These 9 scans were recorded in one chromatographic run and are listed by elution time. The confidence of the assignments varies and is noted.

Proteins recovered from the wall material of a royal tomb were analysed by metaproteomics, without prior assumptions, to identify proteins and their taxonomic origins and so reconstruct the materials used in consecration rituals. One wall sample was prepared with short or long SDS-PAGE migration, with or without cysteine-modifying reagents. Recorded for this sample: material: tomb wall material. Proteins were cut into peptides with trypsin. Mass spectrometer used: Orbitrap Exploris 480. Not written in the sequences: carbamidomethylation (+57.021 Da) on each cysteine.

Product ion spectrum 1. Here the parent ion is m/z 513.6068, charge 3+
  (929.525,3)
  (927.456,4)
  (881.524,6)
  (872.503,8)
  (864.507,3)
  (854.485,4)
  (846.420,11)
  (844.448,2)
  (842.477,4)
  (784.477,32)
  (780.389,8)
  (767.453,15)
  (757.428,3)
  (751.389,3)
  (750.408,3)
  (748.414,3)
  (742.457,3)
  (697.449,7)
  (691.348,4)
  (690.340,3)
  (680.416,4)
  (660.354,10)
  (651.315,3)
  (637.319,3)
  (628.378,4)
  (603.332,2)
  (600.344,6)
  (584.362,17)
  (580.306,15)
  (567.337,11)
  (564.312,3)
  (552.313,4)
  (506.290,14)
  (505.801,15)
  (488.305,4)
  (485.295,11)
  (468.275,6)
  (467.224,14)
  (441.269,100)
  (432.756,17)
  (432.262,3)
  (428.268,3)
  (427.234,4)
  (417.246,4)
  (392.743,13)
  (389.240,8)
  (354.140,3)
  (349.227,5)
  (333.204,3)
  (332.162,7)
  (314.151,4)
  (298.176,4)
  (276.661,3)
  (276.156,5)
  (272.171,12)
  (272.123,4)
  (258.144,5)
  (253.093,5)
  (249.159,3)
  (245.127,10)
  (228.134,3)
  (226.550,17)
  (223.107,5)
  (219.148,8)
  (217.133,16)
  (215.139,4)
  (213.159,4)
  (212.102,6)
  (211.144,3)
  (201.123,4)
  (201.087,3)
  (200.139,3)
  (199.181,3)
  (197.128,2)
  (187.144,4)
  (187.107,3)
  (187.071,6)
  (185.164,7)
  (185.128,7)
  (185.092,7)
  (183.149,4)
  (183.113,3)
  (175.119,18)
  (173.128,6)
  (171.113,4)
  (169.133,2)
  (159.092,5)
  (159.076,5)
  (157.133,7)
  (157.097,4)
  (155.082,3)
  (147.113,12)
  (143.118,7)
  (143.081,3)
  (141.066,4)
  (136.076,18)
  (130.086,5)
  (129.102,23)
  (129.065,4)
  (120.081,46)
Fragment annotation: -
Top candidate: no confident match

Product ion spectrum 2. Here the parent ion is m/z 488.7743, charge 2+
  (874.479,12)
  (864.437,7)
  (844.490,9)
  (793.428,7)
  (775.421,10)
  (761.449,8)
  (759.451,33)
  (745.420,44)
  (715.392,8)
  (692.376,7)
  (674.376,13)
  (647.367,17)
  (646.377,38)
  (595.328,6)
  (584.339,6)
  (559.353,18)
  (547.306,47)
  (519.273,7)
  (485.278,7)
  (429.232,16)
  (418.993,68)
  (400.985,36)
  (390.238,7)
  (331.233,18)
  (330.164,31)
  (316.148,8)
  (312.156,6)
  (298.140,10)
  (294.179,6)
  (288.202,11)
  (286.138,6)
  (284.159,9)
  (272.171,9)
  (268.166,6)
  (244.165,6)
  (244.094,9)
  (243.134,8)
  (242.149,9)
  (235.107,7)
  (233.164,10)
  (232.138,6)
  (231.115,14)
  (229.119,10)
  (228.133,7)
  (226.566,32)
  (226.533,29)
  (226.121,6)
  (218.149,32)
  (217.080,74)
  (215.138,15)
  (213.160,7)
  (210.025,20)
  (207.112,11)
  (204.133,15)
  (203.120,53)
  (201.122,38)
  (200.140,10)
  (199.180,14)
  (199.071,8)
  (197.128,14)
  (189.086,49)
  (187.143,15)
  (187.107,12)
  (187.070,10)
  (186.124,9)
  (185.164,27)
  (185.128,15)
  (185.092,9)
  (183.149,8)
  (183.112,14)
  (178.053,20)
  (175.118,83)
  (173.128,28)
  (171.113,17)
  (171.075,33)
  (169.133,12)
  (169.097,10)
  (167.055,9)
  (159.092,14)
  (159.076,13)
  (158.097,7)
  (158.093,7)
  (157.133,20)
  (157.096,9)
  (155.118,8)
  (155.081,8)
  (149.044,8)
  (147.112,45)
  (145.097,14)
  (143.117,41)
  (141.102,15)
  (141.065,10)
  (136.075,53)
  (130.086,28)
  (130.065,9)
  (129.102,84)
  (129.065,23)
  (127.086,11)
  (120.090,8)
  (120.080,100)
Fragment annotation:
147.112: y1 +K
218.149: y2 +A
331.233: y3 +I
547.306: y5 +SE
646.377: y6 +V
759.451: y7 +L
874.479: y8 +D
217.080: b2 +TD
330.164: b3 +L
429.232: b4 +V
129.102: y1-H2O
130.086: y1-NH3
200.140: y2-H2O
201.122: y2-NH3
199.071: b2-H2O
312.156: b3-H2O
189.086: a2
298.140: internal VSE-H2O
316.148: internal VSE
Top candidate: TDLVSEIAK with an M+1 precursor - 0.99
Formula: C42H74N10O16
Bond coverage: 7 of 8
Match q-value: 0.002

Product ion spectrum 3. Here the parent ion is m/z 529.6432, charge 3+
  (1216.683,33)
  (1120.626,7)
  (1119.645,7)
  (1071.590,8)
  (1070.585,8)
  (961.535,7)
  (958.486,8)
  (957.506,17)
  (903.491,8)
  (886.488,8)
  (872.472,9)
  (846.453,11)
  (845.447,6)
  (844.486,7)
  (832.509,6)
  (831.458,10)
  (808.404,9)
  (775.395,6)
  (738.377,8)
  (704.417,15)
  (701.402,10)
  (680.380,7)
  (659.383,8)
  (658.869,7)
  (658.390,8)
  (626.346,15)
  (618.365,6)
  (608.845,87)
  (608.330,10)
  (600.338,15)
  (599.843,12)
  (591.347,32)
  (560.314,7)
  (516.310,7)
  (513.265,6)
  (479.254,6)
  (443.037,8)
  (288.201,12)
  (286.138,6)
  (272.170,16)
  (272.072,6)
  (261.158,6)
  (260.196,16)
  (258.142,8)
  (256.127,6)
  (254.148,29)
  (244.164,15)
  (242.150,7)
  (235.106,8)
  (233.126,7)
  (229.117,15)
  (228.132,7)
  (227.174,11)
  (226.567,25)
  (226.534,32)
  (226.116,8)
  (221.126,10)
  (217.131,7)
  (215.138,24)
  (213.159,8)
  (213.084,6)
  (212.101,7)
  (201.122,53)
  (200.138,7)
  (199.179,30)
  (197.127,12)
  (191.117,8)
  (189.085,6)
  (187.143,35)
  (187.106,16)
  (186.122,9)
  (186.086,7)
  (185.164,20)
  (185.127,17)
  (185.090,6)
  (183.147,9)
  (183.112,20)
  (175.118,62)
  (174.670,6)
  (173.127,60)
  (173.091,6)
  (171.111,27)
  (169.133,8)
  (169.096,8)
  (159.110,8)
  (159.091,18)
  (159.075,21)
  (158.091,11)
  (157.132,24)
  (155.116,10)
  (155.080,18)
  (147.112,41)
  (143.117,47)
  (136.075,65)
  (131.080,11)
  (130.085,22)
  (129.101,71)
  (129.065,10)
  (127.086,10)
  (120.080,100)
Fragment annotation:
147.112: y1 +K
260.196: y2 +L
591.347: y5 +PYA
1119.645: y10
560.314: y10^2+
1216.683: y11 +P
608.845: y11^2+
658.390: y12^2+ +V
201.122: b2 +LS
626.346: b7
129.101: y1-H2O
130.085: y1-NH3
599.843: y11-H2O^2+
600.338: y11-NH3^2+
183.112: b2-H2O
254.148: b3-H2O
608.330: b7-H2O
173.127: a2
244.164: a3
256.127: internal PGT
258.142: internal SAV
513.265: internal PGTQ(+0.98)K
136.075: immonium Y
Top candidate: LSAVPGTQ(+0.98)KLPYALK - 0.98
Formula: C74H123N17O21
Bond coverage: 8 of 14
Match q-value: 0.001

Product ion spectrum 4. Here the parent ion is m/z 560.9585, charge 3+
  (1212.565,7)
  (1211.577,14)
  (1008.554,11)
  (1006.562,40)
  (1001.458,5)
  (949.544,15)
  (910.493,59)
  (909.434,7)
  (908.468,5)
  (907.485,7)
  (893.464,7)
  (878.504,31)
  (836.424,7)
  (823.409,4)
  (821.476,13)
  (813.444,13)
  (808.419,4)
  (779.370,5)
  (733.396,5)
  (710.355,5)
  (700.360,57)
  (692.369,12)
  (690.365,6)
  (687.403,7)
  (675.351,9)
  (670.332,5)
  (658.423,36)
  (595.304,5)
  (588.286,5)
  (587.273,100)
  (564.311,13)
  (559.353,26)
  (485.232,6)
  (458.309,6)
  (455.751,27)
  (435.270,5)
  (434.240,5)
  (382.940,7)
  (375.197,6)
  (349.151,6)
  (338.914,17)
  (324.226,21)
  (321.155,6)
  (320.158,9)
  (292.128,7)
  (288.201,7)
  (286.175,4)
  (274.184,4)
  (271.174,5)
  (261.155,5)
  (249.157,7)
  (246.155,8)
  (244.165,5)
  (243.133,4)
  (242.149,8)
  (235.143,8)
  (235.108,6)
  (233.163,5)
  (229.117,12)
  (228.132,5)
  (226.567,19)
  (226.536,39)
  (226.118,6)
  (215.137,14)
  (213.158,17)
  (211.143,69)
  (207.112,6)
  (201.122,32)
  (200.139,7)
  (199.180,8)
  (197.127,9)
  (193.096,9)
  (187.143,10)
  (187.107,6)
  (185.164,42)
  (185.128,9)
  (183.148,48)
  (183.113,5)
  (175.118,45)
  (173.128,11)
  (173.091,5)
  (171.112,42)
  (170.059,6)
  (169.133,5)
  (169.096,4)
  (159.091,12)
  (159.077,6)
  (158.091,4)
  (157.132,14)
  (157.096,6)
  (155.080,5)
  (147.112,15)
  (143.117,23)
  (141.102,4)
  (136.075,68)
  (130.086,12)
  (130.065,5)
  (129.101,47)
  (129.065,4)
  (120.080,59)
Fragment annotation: -
Top candidate: none found

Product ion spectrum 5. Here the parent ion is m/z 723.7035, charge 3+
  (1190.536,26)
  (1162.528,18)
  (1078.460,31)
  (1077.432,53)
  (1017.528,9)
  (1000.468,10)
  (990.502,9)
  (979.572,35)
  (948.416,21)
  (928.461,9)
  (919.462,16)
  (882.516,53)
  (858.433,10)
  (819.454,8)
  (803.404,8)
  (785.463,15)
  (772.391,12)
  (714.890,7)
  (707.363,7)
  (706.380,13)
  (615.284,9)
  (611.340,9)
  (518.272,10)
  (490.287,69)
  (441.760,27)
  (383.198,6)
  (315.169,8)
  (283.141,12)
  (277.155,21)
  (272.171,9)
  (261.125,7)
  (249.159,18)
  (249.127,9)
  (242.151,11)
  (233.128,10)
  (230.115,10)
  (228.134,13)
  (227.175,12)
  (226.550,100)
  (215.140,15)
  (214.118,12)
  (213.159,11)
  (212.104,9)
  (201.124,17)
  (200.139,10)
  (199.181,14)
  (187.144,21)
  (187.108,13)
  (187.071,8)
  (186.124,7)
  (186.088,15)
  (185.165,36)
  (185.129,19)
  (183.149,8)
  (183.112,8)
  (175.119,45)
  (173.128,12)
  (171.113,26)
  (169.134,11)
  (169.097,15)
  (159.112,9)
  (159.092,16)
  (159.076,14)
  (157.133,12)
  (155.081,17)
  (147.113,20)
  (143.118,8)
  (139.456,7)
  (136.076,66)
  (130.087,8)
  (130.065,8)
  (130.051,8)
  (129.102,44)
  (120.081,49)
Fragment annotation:
175.119: y1 +R
785.463: y7
882.516: y8 +P
441.760: y8^2+
979.572: y9 +P
490.287: y9^2+
611.340: y11^2+ +EL
518.272: b4
948.416: b8
1077.432: b9 +E
1190.536: b10 +L
120.081: immonium F
Top candidate: VFDREEGDELPPGVNQLVR - 0.85
Formula: C94H149N27O32
Bond coverage: 7 of 18

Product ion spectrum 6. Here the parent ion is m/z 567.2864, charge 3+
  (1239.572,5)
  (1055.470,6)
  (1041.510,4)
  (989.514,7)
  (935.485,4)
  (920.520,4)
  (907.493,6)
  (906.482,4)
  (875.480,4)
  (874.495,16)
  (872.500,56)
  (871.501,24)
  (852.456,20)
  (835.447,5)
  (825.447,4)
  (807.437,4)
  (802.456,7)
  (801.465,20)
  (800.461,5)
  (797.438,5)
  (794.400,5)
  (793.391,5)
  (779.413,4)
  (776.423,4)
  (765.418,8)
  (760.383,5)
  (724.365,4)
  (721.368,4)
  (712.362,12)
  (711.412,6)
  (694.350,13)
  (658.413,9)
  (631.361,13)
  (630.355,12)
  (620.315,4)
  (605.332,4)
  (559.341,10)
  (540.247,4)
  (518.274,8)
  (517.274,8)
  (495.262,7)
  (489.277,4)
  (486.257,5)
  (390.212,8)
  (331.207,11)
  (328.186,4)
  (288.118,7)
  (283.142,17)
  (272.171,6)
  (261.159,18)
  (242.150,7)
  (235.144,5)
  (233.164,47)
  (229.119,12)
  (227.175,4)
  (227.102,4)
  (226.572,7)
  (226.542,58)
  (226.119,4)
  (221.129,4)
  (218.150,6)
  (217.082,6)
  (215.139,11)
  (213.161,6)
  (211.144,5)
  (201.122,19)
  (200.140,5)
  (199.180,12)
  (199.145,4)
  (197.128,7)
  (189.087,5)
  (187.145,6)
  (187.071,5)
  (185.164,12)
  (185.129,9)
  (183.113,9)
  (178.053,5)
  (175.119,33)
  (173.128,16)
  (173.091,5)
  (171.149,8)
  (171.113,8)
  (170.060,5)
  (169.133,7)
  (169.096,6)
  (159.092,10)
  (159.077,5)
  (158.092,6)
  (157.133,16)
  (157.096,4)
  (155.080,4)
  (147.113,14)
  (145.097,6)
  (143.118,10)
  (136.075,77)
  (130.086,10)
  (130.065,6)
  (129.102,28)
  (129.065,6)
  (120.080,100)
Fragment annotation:
175.119: y1 +R
765.418: y6
852.456: y7 +S
793.391: y15^2+
171.113: b2 +IG
631.361: b7
517.274: b11^2+
712.362: b14^2+ +GWF
158.092: y1-NH3
935.485: y8-H2O
143.118: a2
200.140: a3
120.080: immonium F
159.092: immonium W
Top candidate: IGGGKAFDTSVGWFTR with an M+1 precursor - 0.30; YLAEHPDLIEETAAK - 0.05

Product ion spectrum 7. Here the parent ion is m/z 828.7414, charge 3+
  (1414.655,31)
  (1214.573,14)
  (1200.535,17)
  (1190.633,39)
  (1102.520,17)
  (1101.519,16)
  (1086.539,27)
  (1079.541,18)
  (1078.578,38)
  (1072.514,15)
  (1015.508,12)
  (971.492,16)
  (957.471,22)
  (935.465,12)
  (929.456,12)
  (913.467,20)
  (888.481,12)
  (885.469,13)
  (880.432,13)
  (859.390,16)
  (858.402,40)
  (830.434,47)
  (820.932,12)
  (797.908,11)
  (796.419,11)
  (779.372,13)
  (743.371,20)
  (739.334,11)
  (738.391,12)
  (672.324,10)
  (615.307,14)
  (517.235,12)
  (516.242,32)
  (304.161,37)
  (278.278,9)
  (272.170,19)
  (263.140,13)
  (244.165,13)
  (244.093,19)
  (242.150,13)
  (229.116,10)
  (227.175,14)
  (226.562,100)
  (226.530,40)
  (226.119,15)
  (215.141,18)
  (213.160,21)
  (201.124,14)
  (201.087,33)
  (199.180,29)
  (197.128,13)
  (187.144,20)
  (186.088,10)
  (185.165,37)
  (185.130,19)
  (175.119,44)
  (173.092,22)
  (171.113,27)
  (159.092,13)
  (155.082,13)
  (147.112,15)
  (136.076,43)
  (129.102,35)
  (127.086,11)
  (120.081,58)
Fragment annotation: -
Top candidate: none found

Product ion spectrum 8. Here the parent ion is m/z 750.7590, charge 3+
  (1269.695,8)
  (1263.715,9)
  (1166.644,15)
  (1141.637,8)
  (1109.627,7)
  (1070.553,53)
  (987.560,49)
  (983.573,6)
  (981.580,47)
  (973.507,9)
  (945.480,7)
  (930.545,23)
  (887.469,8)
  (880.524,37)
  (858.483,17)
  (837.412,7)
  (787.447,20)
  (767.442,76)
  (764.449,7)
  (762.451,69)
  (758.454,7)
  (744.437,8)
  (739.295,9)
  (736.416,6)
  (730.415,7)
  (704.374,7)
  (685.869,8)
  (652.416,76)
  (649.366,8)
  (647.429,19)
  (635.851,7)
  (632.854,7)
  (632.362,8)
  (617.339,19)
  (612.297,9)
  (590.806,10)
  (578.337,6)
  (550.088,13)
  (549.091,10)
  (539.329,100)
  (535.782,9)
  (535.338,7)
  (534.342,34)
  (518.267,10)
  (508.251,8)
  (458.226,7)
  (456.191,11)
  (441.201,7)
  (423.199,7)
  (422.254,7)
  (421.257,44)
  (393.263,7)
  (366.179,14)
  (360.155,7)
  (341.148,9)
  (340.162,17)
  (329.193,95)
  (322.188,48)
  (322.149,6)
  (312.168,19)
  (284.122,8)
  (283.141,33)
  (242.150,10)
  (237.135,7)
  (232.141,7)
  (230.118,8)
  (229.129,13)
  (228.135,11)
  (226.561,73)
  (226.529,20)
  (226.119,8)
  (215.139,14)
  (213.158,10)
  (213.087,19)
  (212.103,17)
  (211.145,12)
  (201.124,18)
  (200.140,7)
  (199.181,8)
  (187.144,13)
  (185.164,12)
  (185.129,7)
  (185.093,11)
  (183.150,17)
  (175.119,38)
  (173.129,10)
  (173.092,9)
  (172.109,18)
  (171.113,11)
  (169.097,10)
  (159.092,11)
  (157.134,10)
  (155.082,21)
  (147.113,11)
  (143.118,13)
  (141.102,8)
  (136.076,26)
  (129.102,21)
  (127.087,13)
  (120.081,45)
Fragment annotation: -
Top candidate: no confident match

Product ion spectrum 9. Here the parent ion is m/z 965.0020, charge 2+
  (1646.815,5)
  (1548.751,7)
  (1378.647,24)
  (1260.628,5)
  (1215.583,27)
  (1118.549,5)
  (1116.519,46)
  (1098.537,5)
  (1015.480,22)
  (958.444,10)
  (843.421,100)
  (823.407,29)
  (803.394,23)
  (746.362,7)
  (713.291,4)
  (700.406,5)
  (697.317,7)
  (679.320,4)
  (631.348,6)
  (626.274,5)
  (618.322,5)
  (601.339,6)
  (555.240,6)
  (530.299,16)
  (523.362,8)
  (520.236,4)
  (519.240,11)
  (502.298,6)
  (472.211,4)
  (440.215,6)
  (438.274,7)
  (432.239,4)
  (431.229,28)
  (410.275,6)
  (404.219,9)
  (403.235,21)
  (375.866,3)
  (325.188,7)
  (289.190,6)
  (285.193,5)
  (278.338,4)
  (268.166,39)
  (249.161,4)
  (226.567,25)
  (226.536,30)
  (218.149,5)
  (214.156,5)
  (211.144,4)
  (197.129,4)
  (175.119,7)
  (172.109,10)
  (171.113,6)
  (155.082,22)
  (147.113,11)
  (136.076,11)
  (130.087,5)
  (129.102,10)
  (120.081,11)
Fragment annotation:
147.113: y1 +K
218.149: y2 +A
289.190: y3 +A
404.219: y4 +D
519.240: y5 +D
746.362: y8 +GAV
843.421: y9 +P
958.444: y10 +D
1015.480: y11 +G
1116.519: y12 +T
1215.583: y13 +V
1378.647: y14 +Y
1548.751: y16 +GL
823.407: y17^2+ +P
171.113: b2 +LG
438.274: b5 +IPG
129.102: y1-H2O
130.087: y1-NH3
410.275: a5
155.082: internal PG
211.144: internal IP
268.166: internal GIP
325.188: internal GIPG
431.229: internal PGLY
440.215: internal PGAVD
530.299: internal PGLYV
555.240: internal PGAVDD
631.348: internal PGLYVT
136.076: immonium Y
Top candidate: LGIPGLYVTGDPGAVDDAAK - 0.99
Formula: C86H137N21O29
Bond coverage: 16 of 19
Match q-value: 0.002
Cleavage: one end was not made by the enzyme